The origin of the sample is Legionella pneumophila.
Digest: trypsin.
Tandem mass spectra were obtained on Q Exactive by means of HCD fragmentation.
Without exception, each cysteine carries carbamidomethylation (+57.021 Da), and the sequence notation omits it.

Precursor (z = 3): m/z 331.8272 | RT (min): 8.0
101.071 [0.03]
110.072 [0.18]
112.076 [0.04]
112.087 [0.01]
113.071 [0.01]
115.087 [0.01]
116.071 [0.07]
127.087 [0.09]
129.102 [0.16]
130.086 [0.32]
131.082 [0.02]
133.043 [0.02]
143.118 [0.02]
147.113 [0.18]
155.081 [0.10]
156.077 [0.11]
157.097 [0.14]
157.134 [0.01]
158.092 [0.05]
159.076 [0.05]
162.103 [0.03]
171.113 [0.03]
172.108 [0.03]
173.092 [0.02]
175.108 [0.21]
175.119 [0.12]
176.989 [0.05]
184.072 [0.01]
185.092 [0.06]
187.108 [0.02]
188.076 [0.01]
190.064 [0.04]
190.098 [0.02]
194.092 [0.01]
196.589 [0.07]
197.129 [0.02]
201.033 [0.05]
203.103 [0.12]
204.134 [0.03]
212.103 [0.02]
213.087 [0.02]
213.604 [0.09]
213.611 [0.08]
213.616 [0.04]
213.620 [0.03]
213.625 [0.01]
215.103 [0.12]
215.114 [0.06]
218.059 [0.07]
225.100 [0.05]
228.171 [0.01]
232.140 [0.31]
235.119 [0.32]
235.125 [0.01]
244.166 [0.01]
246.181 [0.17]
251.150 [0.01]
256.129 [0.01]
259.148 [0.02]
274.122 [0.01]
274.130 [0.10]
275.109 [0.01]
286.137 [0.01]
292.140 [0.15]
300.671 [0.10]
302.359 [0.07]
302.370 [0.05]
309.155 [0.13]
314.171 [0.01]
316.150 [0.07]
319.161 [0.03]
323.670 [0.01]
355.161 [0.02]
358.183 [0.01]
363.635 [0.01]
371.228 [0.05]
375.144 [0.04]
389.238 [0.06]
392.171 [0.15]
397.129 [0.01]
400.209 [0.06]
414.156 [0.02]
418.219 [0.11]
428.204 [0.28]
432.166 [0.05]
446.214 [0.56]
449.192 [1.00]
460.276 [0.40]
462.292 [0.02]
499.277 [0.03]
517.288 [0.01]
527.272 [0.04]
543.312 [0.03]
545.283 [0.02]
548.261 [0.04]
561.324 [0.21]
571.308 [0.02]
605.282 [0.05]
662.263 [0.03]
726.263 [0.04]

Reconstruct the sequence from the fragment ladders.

The precursor appears at m/z 331.8272 with charge 3+; its neutral mass is 992.460 Da.

y ladder, read from the C-terminal end, beginning with water plus a proton (19.018):
y1 175.119: +156.101 = R
y2 232.140: +57.021 = G
y3 392.171: +160.031 = C(+57.02)
y4 449.192: +57.021 = G
y5 548.261: +99.069 = V
y6 605.282: +57.021 = G
From: last y ion; to: whole peptide (MH+); difference: 388.19 = a gap (residues unknown)

b ladder from the N-terminus, baseline proton = 1.007:
b2 235.119: +234.112 = tentatively A + Y, or F + S, or H + P, order unknown
b3 292.140: +57.021 = G
b5 446.214: +154.074 = tentatively G + P, order unknown
b6 545.283: +99.069 = V

Between the cleavages of b 292.140 and y 605.282, by the precursor mass: 97.05 = P

What the steps support is [gap 234.112]GPGVGCGR; they leave the rest open.

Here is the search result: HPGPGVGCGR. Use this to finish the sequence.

- HP: calculated 234.112, observed 234.112
Total: 992.461 Da calculated, 992.460 Da from the precursor.

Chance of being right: 99%
What each peak is: 449.192 y_4, 446.214 b_5, 235.119 b_2, 232.140 y_2, 428.204 b_5-H2O, 110.072 immonium H, 129.102 int. GV-CO, 392.171 y_3, 292.140 b_3, 157.097 int. GV, 309.155 int. PGPG, 175.119 y_1, 418.219 a_5, 274.130 b_3-H2O, 155.081 int. PG, 127.087 int. PG-CO, 218.059 int. GC, 196.589 y_3²⁺, 215.114 y_2-NH3, 225.100 y_4²⁺, 605.282 y_6, 158.092 y_1-NH3, 432.166 y_4-NH3, 527.272 b_6-H2O, 190.064 int. GC-CO, 548.261 y_5, 375.144 y_3-NH3, 133.043 immonium C(cam), 212.103 int. GPG, 545.283 b_6, 517.288 a_6, 188.076 y_3-NH3²⁺, 112.087 immonium R-NH3